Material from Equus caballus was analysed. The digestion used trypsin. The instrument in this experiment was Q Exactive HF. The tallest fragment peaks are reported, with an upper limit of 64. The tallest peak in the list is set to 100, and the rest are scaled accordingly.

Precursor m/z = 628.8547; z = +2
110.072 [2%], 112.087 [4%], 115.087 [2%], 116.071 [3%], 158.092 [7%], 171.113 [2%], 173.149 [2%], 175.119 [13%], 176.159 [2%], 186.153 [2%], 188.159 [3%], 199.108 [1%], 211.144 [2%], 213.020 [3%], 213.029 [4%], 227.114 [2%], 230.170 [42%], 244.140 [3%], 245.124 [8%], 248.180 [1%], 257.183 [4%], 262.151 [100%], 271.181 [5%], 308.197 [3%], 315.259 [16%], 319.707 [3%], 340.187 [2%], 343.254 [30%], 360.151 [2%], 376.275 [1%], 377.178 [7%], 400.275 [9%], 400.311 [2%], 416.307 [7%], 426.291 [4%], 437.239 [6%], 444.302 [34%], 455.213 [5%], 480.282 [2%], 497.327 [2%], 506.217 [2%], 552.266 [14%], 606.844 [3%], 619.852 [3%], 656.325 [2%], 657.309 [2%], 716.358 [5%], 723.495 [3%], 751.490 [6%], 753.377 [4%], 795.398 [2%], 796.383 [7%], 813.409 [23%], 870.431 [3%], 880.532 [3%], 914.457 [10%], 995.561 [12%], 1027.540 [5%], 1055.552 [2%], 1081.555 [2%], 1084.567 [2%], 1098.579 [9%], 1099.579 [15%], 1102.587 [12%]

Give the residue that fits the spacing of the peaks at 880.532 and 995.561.
Difference 115.029, in line with aspartate (D) (residue mass 115.027).

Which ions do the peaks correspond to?
262.151 y2
230.170 whole tag
444.302 b2
343.254 b1
813.409 y7
315.259 a1
552.266 PPLED internal
175.119 y1
995.561 b7
914.457 y8
245.124 y2-NH3
416.307 a2
796.383 y7-NH3
377.178 y3
158.092 y1-NH3
437.239 PPLE internal
751.490 b5
716.358 y6
455.213 PLED internal
426.291 b2-H2O
112.087 imm. R-NH3
723.495 a5
880.532 b6
244.140 y2-H2O
308.197 PPL internal
619.852 p-H2O^2
171.113 TP-CO internal
360.151 y3-NH3
795.398 y7-H2O
340.187 PLE internal
506.217 y4
211.144 PL internal
199.108 TP internal

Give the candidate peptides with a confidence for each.
[TMT6plex]-LTPPLEDSR
How sure: very strong

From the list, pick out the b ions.
b1, b2, b5, b6 and b7.

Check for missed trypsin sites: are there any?
None present.

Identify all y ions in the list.
y1, y2, y3, y4, y6, y7 and y8.